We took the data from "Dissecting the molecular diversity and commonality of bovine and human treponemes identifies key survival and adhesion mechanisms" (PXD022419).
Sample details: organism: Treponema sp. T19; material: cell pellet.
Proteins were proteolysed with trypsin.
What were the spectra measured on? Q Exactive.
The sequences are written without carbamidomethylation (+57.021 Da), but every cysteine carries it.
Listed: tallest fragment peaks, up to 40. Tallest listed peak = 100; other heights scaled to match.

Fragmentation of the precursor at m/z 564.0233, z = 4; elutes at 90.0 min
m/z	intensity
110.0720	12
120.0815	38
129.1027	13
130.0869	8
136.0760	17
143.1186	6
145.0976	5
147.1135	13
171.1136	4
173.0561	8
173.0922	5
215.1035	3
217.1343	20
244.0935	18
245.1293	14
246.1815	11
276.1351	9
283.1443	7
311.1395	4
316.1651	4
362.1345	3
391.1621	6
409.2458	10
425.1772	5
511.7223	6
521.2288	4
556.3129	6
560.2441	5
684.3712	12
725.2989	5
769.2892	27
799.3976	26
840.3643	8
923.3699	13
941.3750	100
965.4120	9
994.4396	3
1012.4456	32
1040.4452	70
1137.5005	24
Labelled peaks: y1 +K at 147.1135, y2 +V at 246.1815, y3 +Y at 409.2458, y4 +F at 556.3129, y6 +GA at 684.3712, y7 +D at 799.3976, b2 +TA at 173.0922, b4 +HD at 425.1772, b6 +YH at 725.2989, b8 +TD at 941.3750, b9 +V at 1040.4452, b10 +P at 1137.5005, y1-H2O at 129.1027, y1-NH3 at 130.0869, b8-H2O at 923.3699, b9-H2O^2 at 511.7223, b10-H2O^2 at 560.2441, a2 at 145.0976, a9 at 1012.4456, internal-AV-CO at 143.1186, internal-AV at 171.1136, internal-DG at 173.0561, internal-DV at 215.1035, internal-PF-CO at 217.1343, internal-DGA at 244.0935, internal-PF at 245.1293, internal-GAF at 276.1351, internal-FY-CO at 283.1443, internal-FY at 311.1395, internal-PFA at 316.1651, internal-DGAF at 391.1621, imm(H) at 110.0720, imm(F) at 120.0815, imm(Y) at 136.0760
Best match: TAHDYHTDVPFAVDGAFYVK
Match probability: 0.99
Theoretical neutral mass: 2252.0538 Da | Mass error: +4.5 ppm | Intensity explained: 91% | Cleavages seen: 12 of 19 | Source protein: Autoinducer 2 aldolase (HMPREF9195_00530, A0AA87NNM2)